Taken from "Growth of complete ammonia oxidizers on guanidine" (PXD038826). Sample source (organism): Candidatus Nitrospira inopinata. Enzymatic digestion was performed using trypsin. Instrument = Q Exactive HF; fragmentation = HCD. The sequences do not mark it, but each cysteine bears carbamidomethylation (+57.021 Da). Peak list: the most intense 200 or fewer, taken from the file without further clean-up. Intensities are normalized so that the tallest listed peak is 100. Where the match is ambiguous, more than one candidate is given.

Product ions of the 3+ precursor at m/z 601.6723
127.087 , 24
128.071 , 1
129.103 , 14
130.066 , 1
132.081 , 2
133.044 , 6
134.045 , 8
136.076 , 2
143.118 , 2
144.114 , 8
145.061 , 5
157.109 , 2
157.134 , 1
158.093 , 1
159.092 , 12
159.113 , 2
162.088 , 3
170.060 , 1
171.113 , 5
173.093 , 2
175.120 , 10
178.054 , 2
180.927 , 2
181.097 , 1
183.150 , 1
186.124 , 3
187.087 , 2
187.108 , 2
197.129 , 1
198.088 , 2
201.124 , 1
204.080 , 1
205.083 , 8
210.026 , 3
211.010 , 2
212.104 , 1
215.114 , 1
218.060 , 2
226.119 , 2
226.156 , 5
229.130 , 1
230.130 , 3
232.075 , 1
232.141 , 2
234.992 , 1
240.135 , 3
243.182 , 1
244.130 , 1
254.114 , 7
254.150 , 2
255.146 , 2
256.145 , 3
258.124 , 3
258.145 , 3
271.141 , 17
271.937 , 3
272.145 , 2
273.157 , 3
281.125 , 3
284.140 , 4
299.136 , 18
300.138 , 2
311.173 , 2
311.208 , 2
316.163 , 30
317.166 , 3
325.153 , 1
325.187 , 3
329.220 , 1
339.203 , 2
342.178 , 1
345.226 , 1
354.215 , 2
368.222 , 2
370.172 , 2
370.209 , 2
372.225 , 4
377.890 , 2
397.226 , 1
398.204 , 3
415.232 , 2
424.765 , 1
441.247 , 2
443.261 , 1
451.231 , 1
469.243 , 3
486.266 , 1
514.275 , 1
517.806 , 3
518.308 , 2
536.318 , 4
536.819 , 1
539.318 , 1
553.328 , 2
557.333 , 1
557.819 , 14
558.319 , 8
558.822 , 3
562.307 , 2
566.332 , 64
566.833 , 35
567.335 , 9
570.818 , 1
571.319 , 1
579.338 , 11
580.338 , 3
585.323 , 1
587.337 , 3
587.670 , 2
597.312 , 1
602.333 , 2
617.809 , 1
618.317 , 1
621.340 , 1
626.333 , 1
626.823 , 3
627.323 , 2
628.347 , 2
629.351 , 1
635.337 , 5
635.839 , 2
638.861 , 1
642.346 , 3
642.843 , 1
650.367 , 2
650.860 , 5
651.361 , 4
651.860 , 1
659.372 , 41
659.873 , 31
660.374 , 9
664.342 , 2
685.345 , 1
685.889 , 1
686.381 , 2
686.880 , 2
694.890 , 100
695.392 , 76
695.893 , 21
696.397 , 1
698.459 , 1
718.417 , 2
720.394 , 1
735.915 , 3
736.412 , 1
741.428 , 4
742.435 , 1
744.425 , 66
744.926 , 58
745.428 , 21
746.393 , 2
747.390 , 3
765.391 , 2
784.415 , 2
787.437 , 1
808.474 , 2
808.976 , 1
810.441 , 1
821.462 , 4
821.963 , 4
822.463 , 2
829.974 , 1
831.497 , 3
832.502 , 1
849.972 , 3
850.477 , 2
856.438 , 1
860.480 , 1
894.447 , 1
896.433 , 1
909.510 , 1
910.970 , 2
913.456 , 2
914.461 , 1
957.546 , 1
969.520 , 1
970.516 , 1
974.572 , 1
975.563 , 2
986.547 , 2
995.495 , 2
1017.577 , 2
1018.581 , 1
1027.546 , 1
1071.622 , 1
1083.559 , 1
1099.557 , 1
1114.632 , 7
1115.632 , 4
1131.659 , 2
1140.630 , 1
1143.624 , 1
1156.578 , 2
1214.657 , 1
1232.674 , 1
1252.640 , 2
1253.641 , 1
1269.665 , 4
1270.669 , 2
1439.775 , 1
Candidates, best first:
- SGK[Carbamyl]VAWPWLRPHLGR | 80%
- [Carbamyl]-SGKVAWPWLRPHLGR | 10%
Organism: Candidatus Nitrospira
Labelled peaks for the leading candidate:
694.890  y11++
695.392  y11++ iso1
744.425  y12++
566.332  y9++
744.926  y12++ iso1
659.372  y10++
566.833  y9++ iso1
659.873  y10++ iso1
316.163  b3
745.428  y12++ iso2
695.893  y11++ iso2
299.136  b3-NH3
557.819  y9-NH3++
159.092  immonium W
579.338  y5
175.120  y1
567.335  y9++ iso2
660.374  y10++ iso2
558.319  y9-NH3++ iso1
1114.632  y9-NH3
171.113  VA internal
650.860  y10-NH3++
145.061  b2
651.361  y10-NH3++ iso1
1115.632  y9-NH3 iso1
821.963  y13-NH3++ iso1
284.140  WP internal
821.462  y13-NH3++
258.124  AW internal
831.497  y7-NH3
517.806  y8++
230.130  AW-CO internal
317.166  b3 iso1
580.338  y5 iso1
735.915  y12-NH3++
469.243  b5-NH3
849.972  y14-NH3++
398.204  b4-NH3
256.145  WP-CO internal
558.822  y9-NH3++ iso2
850.477  y14-NH3++ iso1
1017.577  y8-NH3
232.141  y2
143.118  VA-CO internal
562.307  y5-NH3
415.232  b4
686.381  y11-NH3++
718.417  y6-NH3
157.109  y1-H2O
553.328  PWLR internal
518.308  y8++ iso1
686.880  y11-NH3++ iso1
1131.659  y9
368.222  y6++
300.138  b3-NH3 iso1
822.463  y13-NH3++ iso2
424.765  y7++
397.226  PWL internal
696.397  y11++ iso3
345.226  y3
736.412  y12-NH3++ iso1
229.130  GK[Carbamyl] internal
832.502  y7-NH3 iso1
158.093  y1-NH3
486.266  b5
1018.581  y8-NH3 iso1
829.974  y13++
651.860  y10-NH3++ iso2
215.114  y2-NH3
787.437  PWLRPH internal